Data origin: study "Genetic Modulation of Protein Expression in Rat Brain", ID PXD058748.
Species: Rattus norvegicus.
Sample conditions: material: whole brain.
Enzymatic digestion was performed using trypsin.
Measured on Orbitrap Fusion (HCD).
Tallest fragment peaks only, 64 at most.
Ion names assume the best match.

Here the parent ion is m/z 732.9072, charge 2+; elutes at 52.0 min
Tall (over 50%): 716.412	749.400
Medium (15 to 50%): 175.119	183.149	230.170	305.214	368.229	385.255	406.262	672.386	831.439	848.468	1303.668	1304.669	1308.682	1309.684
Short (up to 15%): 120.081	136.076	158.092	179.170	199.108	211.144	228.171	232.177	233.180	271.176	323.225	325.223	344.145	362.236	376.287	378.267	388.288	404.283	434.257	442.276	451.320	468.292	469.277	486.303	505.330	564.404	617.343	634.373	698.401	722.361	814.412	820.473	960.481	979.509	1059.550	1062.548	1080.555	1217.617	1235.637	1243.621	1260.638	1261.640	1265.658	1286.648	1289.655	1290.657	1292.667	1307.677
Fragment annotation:
- y1, 175.119
- y3, 385.255
- y4, 486.303
- y5, 617.343
- y6, 716.412
- y7, 831.439
- y8, 960.481
- y9, 1059.550
- b1, 406.262
- b2, 505.330
- b3, 634.373
- b4, 749.400
- b5, 848.468
- b6, 979.509
- b7, 1080.555
- y1-NH3, 158.092
- y2-NH3, 271.176
- y3-NH3, 368.229
- y4-H2O, 468.292
- y4-NH3, 469.277
- y6-H2O, 698.401
- y7-NH3, 814.412
- b7-H2O, 1062.548
- a1, 378.267
- a5, 820.473
- internal PL-CO, 183.149
- internal TP, 199.108
- internal PL, 211.144
- internal VED, 344.145
- cleaved tag, 305.214
Call: [TMTpro]-TVEDVMTPLR
Assignment confidence: 99%
Elemental formula: C57[13C]7H110N14[15N]2O20S
Monoisotopic mass: 1463.7979 Da
Share of listed intensity explained: 62%
Backbone bonds with an ion: 8 of 9
Residues whose order the peaks leave open: P8-L9